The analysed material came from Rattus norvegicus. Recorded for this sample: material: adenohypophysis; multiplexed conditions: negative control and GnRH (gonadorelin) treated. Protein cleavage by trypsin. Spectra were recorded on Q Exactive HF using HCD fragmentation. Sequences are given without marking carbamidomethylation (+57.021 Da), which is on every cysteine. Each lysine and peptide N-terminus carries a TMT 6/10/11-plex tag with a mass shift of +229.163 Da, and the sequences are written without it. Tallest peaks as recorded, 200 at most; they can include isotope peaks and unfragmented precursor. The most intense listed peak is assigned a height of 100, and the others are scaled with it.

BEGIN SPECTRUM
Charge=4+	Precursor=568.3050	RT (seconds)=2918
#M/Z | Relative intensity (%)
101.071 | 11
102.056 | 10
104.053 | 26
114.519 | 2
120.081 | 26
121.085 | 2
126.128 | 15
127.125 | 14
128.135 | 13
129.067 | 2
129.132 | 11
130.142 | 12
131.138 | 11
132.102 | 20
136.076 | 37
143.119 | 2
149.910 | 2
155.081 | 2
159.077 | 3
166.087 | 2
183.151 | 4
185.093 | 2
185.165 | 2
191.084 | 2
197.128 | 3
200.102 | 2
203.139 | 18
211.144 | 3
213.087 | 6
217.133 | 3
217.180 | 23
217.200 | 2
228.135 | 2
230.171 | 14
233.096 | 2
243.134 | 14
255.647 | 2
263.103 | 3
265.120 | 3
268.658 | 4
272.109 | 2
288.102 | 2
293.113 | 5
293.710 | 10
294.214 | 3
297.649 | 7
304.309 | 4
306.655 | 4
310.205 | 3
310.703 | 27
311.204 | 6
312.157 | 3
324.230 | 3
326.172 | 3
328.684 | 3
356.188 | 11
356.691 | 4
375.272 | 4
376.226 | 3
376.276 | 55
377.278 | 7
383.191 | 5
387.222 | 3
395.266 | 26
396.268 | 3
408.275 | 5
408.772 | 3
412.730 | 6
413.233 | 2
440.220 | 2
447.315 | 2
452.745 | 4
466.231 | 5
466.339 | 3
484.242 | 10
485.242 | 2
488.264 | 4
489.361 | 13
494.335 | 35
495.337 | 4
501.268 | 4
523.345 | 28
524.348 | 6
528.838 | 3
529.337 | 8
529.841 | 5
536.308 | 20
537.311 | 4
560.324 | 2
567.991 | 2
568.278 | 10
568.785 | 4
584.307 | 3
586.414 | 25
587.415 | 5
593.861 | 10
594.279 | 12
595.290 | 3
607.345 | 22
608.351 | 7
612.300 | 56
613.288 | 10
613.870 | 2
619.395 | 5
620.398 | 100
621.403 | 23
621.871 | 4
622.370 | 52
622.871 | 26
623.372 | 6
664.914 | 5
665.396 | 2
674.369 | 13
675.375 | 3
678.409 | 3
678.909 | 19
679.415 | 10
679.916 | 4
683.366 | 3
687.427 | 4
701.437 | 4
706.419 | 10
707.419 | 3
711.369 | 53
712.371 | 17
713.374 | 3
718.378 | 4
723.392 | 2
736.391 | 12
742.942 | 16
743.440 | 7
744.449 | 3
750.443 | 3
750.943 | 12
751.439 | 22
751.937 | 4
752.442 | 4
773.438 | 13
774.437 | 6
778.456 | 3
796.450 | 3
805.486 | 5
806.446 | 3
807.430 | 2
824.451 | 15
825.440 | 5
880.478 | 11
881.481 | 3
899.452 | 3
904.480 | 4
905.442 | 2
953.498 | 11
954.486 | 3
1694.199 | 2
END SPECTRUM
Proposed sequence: QSTQVMAASMSAFDPLK
Confidence: fairly high, 90%
Calculated mass: 2269.1852 Da
Mass error: +2.5 ppm
Intensity explained: 22%
Protein's organism: Rattus norvegicus
Order taken from the database: Q1-Q4, A7-F13
Peak labels:
ion	m/z
Imm-Q	101.071
Imm-M	104.053
Imm-F	120.081
Imm-F isotope	121.085
reporter ion	126.128
reporter ion	127.125
reporter ion	128.135
reporter ion	129.132
reporter ion	130.142
reporter ion	131.138
intact tag	230.171
y3^2+	293.710
y3^2+ isotope	294.214
y1	376.276
y1 isotope	377.278
y2	489.361
y3	586.414
y3 isotope	587.415
b4	674.369
b4 isotope	675.375
y4	701.437
b5	773.438
b5 isotope	774.437
b6	904.480